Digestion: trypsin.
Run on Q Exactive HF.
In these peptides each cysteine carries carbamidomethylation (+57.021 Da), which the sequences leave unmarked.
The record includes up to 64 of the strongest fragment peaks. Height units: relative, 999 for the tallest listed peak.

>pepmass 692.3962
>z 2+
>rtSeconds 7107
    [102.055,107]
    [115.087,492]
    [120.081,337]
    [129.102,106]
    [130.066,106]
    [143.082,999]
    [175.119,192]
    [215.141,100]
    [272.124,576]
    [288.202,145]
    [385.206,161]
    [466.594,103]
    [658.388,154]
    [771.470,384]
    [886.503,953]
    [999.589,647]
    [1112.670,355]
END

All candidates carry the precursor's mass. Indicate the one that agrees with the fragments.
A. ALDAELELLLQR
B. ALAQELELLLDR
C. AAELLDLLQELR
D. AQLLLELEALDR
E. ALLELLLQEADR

C - AAELLDLLQELR. How many b and y ions match? 2 for A, 1 for B, 10 for C, 1 for D and 1 for E.

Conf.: confident
Fragment matches: 102.055 is E immonium, 115.087 is a2, 143.082 is b2, 175.119 is y1, 272.124 is b3, 288.202 is y2, 385.206 is b4, 658.388 is y5, 771.470 is y6, 886.503 is y7, 999.589 is y8, 1112.670 is y9